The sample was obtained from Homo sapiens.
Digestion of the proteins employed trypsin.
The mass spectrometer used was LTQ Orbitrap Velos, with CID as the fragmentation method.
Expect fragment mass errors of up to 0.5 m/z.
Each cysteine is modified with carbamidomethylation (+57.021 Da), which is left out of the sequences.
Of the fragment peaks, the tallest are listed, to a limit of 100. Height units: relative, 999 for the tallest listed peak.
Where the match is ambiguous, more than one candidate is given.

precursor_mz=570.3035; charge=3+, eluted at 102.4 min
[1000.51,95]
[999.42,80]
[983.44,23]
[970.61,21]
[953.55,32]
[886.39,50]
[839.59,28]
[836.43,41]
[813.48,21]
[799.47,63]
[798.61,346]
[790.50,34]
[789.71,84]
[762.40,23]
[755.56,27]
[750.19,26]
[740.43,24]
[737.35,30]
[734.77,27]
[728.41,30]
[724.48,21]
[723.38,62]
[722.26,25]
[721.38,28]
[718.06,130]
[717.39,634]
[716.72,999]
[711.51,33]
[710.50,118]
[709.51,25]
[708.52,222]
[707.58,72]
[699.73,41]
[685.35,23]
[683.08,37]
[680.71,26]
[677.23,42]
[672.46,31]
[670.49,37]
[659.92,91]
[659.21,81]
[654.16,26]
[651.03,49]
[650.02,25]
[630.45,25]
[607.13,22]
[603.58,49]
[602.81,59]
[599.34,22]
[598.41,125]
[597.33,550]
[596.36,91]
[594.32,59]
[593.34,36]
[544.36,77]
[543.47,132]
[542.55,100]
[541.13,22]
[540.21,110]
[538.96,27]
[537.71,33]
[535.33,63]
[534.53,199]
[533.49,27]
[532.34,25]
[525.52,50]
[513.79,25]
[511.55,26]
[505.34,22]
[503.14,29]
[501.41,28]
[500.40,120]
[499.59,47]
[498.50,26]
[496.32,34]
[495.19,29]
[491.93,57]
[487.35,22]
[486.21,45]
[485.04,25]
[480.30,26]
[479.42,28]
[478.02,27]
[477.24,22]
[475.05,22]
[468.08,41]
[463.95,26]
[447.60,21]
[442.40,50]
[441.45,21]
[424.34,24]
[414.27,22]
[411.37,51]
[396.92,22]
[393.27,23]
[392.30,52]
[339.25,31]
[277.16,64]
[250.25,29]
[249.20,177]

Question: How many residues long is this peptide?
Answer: A total of 14 residues.

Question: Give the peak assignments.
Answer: a2+ = 249.20 | b2+ = 277.16 | b8++ = 500.40 | b4+ = 505.34 | y4+ = 540.21 | y4+ 13C = 541.13 | y5+ = 597.33 | y5+ 13C = 598.41 | y11++ = 659.21 | y6+ = 710.50 | y6+ 13C = 711.51 | y12++ = 716.72 | y13++ = 798.61 | y8+ = 953.55 | b8+ = 999.42

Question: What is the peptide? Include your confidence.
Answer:
1. LYDLNHNEIGELIR[+10.0083] (very high, 99%)